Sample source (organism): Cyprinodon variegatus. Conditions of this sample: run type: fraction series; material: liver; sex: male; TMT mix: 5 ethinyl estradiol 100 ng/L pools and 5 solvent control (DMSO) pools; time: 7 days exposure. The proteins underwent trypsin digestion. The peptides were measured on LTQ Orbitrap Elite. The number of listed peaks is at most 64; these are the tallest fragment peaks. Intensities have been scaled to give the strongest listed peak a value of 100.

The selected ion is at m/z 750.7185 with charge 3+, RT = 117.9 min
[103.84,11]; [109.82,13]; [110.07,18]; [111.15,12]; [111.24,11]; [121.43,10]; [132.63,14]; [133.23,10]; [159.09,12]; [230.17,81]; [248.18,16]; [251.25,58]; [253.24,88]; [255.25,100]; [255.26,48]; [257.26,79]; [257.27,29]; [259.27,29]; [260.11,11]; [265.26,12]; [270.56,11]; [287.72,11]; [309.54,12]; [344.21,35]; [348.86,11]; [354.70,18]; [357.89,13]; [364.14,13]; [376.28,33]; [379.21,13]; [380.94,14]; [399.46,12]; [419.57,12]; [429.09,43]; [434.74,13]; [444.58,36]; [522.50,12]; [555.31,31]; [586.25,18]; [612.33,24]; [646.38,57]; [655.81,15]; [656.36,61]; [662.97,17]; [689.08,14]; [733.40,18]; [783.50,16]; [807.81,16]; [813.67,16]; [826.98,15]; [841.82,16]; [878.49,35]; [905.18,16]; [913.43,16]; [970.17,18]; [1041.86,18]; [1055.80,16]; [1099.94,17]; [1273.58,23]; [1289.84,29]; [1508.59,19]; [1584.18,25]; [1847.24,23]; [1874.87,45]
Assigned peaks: imm. W at 159.09; whole tag at 230.17; b1 at 344.21; y1 at 376.28; b3 at 555.31; b4 at 656.36; y5 at 878.49; b6 at 913.43; b9 at 1273.58; b14 at 1874.87
Hits:
1. (tmt)-NPNTPC(cam)ISC(cam)VTSQWK(tmt) (high, 99%)
Formula: C91[13C]8H158N24[15N]2O29S2 | Calculated monoisotopic mass: 2249.1339 Da | Explained intensity: 23% | Cleavages seen: 7 of 14 | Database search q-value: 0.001 | Order taken from the database: P2-N3, P5-C6, I7-C9, T11-W14